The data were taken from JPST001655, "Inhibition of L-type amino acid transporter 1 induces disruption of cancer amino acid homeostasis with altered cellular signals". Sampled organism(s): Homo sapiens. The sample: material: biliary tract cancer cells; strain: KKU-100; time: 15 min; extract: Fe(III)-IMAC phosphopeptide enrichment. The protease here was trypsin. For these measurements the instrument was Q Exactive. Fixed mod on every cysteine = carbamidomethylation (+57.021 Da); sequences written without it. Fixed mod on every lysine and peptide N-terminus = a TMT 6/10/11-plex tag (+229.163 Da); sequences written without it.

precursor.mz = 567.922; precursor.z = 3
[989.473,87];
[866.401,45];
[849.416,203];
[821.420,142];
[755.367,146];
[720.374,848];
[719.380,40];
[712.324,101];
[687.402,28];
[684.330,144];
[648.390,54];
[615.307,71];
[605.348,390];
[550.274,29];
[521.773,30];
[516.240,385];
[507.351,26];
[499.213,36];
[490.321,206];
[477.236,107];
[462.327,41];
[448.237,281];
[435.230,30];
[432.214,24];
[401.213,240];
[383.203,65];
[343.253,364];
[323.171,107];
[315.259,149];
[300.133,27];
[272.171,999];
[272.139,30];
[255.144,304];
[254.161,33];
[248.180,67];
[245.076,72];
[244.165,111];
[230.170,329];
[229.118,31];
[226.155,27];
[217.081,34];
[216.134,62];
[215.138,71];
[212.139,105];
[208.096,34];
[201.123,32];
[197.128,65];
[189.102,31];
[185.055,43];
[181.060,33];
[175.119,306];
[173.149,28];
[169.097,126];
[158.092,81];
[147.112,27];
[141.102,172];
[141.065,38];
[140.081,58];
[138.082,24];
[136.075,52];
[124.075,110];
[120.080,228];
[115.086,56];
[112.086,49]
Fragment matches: 175.119 -> y1 +R, 272.171 -> y2 +P, 401.213 -> y3 +E, 516.240 -> y4 +D, 615.307 -> y5 +V, 343.253 -> b1 +L, 490.321 -> b2 +F, 605.348 -> b3 +D, 720.374 -> b4 +D, 849.416 -> b5 +E, 158.092 -> y1-NH3, 254.161 -> y2-H2O, 255.144 -> y2-NH3, 383.203 -> y3-H2O, 499.213 -> y4-NH3, 684.330 -> y6-H3PO4, 755.367 -> y7-H3PO4, 989.473 -> b7-H3PO4, 315.259 -> a1, 462.327 -> a2, 821.420 -> a5, 217.081 -> int DE-CO, 245.076 -> int DE, 112.086 -> imm. R-NH3, 120.080 -> imm. F, 230.170 -> whole tag
Call: LFDDEAS[Phospho]VDEPR
Confidence: 99%
Modified residues: phosphorylation on S7
Molecular formula: C67[13C]4H110N16[15N]O29P
Matched intensity: 72%
Bond coverage: 10 of 11
Neutral mass: 1700.744 Da
Residues the ladder does not order: A6-S7